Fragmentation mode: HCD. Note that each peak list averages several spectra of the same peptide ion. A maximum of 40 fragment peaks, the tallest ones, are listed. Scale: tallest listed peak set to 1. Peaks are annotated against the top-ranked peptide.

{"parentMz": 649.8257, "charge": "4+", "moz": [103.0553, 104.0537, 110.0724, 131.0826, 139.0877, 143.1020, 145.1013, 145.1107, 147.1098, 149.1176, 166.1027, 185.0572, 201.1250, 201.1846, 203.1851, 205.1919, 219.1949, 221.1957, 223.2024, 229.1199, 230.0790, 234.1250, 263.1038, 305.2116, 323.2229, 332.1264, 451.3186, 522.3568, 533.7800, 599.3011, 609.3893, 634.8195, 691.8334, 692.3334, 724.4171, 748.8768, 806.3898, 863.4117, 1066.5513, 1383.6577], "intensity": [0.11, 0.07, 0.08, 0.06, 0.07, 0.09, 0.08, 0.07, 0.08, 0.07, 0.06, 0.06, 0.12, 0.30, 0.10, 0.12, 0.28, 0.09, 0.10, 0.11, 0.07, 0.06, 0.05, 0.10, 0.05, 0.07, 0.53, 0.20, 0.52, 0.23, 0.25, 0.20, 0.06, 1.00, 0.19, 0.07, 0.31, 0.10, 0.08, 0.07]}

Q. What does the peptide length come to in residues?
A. Number of residues: 17.

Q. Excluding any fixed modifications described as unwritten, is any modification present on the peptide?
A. Yes, the peptide has an iTRAQ 8-plex tag on the N-terminus and an iTRAQ 8-plex tag on K17.

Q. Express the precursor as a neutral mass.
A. Applying (m/z − 1.00728) × 4 yields 2595.274 Da.

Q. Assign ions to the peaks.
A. y1+ +K[iTRAQ8plex] (451.3186); y2+ +A (522.3568); y3+ +S (609.3893); y4+ +D (724.4171); b6+ (1066.5513); b6++ (533.7800); b7++ +M (599.3011); b8++ +A (634.8195); b9+ +D (1383.6577); b9++ (692.3334); b10++ +L (748.8768); b11++ +D (806.3898); b12++ +N (863.4117); internal DL-CO (201.1250); internal DL (229.1199); internal DN (230.0790); internal FD (263.1038); immonium M (104.0537); tag ion (305.2116)

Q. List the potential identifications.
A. [iTRAQ8plex]-YRPETDMADLDNFDSAK[iTRAQ8plex]
Match confidence: firm

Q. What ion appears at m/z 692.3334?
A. The annotation at m/z 692.3334 is b9++, which stands for the first 9 residues (YRPETDMAD), charge 2+.

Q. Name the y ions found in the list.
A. y1, y2, y3 and y4.

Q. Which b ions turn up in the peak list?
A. b6, b7, b8, b9, b10, b11 and b12.